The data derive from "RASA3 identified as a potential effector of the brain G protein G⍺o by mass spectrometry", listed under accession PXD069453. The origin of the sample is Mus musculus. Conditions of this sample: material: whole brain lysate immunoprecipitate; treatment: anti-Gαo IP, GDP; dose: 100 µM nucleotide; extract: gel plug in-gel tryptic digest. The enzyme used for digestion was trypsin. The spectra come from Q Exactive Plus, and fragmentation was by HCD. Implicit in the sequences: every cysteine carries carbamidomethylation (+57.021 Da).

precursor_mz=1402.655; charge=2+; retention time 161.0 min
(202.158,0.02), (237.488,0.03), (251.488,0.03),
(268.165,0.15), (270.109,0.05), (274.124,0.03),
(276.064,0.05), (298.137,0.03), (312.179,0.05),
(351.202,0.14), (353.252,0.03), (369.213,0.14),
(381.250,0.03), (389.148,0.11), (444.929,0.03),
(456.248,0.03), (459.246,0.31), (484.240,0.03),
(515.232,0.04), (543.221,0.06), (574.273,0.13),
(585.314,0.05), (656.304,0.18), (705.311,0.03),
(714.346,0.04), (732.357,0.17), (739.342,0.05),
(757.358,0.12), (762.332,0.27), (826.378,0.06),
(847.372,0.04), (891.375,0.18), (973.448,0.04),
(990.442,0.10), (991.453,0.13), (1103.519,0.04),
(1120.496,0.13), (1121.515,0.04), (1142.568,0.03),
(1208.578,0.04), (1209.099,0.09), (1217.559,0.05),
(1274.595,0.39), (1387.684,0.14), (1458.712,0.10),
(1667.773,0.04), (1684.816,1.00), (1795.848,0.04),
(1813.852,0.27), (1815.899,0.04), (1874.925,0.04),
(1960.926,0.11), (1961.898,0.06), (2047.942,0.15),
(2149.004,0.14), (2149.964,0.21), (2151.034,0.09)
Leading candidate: ICDPGLTSFEPEALGNLVEGMDFHR
Est. probability: 0.99
Calculated monoisotopic mass: 2803.2946 Da
Intensity explained: 80%
Bond coverage: 20 of 24
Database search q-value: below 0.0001
Protein match: Calcium/calmodulin-dependent protein kinase type II subunit beta (Camk2b, P28652)
Species: Mus musculus
Observed mass: 2803.295 Da
Residues whose order the peaks leave open: I1-C2, P4-G5, G15-N16, H24-R25
Identified fragments:
(202.158,0.02) (?), (237.488,0.03) (?), (251.488,0.03) (?),
(268.165,0.15) (internal-PGL), (270.109,0.05) (internal-DPG), (274.124,0.03) (b_2),
(276.064,0.05) (internal-CD), (298.137,0.03) (internal-PEA), (312.179,0.05) (y_2),
(351.202,0.14) (?), (353.252,0.03) (?), (369.213,0.14) (internal-PGLT),
(381.250,0.03) (?), (389.148,0.11) (b_3), (444.929,0.03) (?),
(456.248,0.03) (internal-NLVE), (459.246,0.31) (y_3), (484.240,0.03) (?),
(515.232,0.04) (a_5), (543.221,0.06) (b_5), (574.273,0.13) (y_4),
(585.314,0.05) (?), (656.304,0.18) (b_6), (705.311,0.03) (y_5),
(714.346,0.04) (?), (732.357,0.17) (?), (739.342,0.05) (b_7-H2O),
(757.358,0.12) (b_7), (762.332,0.27) (y_6), (826.378,0.06) (b_8-H2O),
(847.372,0.04) (?), (891.375,0.18) (y_7), (973.448,0.04) (b_9-H2O),
(990.442,0.10) (y_8), (991.453,0.13) (b_9), (1103.519,0.04) (y_9),
(1120.496,0.13) (b_10), (1121.515,0.04) (?), (1142.568,0.03) (?),
(1208.578,0.04) (y_22(2+)), (1209.099,0.09) (?), (1217.559,0.05) (b_11),
(1274.595,0.39) (y_11), (1387.684,0.14) (y_12), (1458.712,0.10) (y_13),
(1667.773,0.04) (y_15-NH3), (1684.816,1.00) (y_15), (1795.848,0.04) (y_16-H2O),
(1813.852,0.27) (y_16), (1815.899,0.04) (?), (1874.925,0.04) (?),
(1960.926,0.11) (y_17), (1961.898,0.06) (?), (2047.942,0.15) (y_18),
(2149.004,0.14) (y_19), (2149.964,0.21) (?), (2151.034,0.09) (?)